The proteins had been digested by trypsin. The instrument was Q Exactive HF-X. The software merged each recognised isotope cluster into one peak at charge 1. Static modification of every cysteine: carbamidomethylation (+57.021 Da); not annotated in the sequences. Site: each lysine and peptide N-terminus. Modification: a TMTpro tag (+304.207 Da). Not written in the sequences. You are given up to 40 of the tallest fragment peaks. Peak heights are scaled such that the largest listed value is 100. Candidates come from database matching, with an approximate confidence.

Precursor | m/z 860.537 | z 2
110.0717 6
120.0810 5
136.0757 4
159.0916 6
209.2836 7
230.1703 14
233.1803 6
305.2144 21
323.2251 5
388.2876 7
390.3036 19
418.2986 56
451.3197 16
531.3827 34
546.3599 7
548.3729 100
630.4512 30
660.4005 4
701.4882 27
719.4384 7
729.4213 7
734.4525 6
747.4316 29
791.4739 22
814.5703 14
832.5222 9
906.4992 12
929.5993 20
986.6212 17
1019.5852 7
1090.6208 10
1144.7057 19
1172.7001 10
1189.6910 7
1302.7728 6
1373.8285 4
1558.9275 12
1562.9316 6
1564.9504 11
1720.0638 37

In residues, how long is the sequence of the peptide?
It contains 10 residues.

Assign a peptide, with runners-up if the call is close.
IIVAIDGWPK 99%

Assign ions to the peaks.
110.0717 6 unknown
120.0810 5 unknown
136.0757 4 unknown
159.0916 6 imm W
209.2836 7 unknown
230.1703 14 unknown
233.1803 6 unknown
305.2144 21 intact tag
323.2251 5 unknown
388.2876 7 unknown
390.3036 19 a1
418.2986 56 b1
451.3197 16 y1
531.3827 34 b2
546.3599 7 unknown
548.3729 100 y2
630.4512 30 b3
660.4005 4 unknown
701.4882 27 b4
719.4384 7 unknown
729.4213 7 unknown
734.4525 6 y3
747.4316 29 unknown
791.4739 22 y4
814.5703 14 b5
832.5222 9 unknown
906.4992 12 y5
929.5993 20 b6
986.6212 17 b7
1019.5852 7 y6
1090.6208 10 y7
1144.7057 19 a8
1172.7001 10 b8
1189.6910 7 y8
1302.7728 6 y9
1373.8285 4 unknown
1558.9275 12 unknown
1562.9316 6 unknown
1564.9504 11 unknown
1720.0638 37 p

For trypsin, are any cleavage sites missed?
There are none.

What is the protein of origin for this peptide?
Exosome complex exonuclease RRP44 (DIS3, A0A9F2QBS0), residues 280 to 289.

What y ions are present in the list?
y1, y2, y3, y4, y5, y6, y7, y8 and y9.

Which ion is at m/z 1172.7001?
It is b8 at m/z 1172.7001: the first 8 residues (IIVAIDGW), charge 1+.